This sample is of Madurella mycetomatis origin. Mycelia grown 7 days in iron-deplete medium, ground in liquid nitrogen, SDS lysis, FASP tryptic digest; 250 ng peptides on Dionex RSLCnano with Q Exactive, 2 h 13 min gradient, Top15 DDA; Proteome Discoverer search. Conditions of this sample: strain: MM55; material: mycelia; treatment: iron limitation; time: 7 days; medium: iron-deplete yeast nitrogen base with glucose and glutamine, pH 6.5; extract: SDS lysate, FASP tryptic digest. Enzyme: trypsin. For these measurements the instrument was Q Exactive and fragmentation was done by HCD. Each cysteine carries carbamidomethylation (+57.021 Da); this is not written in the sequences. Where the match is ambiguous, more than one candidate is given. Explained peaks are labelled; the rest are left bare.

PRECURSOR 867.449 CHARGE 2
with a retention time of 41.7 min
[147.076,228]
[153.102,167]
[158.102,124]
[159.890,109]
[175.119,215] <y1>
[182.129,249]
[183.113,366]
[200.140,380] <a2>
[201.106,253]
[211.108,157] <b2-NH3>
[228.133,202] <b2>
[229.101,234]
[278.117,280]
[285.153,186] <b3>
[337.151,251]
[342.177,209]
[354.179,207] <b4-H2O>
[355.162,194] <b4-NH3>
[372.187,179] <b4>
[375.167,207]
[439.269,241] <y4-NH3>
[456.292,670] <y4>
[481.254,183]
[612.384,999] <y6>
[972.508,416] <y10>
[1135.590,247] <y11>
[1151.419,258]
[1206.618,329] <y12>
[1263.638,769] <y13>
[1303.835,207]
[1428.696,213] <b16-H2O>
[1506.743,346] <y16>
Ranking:
1) QVGSVGAYSASN(+0.98)GVPAIR | 90%
Mods: deamidation on N12; Elemental formula: C74H120N22O26; Theoretical neutral mass: 1732.8744 Da; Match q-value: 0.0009; Protein match: Glutamate pyruvate transaminase (MMYC01_200025, A0A150ASR7); Neutral mass: 1732.883 Da; Order not shown by the fragments: Q1-V2, S9-N12, G13-V14, P15-I17